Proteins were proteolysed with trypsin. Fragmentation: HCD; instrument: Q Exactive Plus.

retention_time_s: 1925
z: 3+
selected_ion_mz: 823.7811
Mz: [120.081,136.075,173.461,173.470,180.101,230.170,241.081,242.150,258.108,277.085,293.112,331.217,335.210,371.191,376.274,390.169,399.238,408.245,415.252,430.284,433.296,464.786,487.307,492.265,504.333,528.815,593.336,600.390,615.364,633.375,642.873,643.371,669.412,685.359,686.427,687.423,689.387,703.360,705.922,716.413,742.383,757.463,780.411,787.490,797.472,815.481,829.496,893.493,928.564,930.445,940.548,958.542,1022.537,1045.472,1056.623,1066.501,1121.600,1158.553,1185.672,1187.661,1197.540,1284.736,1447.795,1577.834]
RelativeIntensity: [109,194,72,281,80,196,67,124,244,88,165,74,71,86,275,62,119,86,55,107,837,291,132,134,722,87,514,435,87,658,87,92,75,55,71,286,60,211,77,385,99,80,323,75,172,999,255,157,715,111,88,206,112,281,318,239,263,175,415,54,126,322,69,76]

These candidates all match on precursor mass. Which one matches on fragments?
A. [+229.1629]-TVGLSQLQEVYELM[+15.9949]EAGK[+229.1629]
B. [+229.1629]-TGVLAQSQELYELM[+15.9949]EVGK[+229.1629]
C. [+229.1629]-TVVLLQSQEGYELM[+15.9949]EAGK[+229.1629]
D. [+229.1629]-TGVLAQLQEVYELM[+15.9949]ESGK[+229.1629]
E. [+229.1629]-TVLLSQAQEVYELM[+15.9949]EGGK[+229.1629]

Answer: A
The matched b and y ions number 18 for A, 5 for B, 11 for C, 5 for D and 4 for E.

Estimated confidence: almost certain
Annotation:
| m/z | ion |
|---|---|
| 136.075 | Imm-Y |
| 230.170 | intact tag |
| 242.150 | int(QL) |
| 258.108 | int(QE) |
| 277.085 | int(M[+15.9949]E) |
| 293.112 | int(YE) |
| 331.217 | b1 |
| 371.191 | int(LQE) |
| 376.274 | y1 |
| 390.169 | int(ELM[+15.9949]) |
| 430.284 | b2 |
| 433.296 | y2 |
| 487.307 | b3 |
| 504.333 | y3 |
| 600.390 | b4 |
| 615.364 | y4-H2O |
| 633.375 | y4 |
| 669.412 | b5-H2O |
| 687.423 | b5 |
| 716.413 | y5-CH4SO |
| 780.411 | y5 |
| 787.490 | a6 |
| 797.472 | b6-H2O |
| 815.481 | b6 |
| 829.496 | y6-CH4SO |
| 893.493 | y6 |
| 928.564 | b7 |
| 958.542 | y7-CH4SO |
| 1022.537 | y7 |
| 1056.623 | b8 |
| 1121.600 | y8-CH4SO |
| 1185.672 | b9 |
| 1284.736 | b10 |
| 1447.795 | b11 |